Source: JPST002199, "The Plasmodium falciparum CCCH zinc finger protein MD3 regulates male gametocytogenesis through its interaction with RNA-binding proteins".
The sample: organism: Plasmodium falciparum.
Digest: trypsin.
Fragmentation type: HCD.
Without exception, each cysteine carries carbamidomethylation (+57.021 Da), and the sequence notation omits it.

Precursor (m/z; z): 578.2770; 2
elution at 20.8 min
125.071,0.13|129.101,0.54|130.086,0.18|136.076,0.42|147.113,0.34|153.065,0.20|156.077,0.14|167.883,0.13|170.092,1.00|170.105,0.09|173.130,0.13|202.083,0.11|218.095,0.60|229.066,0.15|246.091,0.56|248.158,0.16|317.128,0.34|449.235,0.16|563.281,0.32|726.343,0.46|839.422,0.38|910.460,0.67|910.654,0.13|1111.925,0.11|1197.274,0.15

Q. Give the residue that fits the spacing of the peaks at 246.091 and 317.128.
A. Measured gap 71.037 versus residue mass 71.037: a match to alanine (A).

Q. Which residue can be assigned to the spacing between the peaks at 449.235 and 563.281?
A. The distance between the peaks is 114.046, which fits the residue mass of asparagine (N), 114.043.

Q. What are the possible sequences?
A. NMALYNNSTK, probability 99%

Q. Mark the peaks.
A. y8 910.460 | a2 218.095 | b2 246.091 | y1-H2O 129.101 | y6 726.343 | immonium Y 136.076 | y7 839.422 | y1 147.113 | b3 317.128 | y5 563.281 | y1-NH3 130.086 | y2 248.158 | y4 449.235 | b2-NH3 229.066 | internal NS 202.083

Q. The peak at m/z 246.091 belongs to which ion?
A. The ion at m/z 246.091 is b2, corresponding to the first 2 residues (NM), charge 1+.

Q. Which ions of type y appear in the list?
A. y1, y2, y4, y5, y6, y7 and y8.

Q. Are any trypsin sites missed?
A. The peptide contains none.

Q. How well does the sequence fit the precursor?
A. The calculated value is m/z 578.2768, and the resulting error is +0.4 ppm.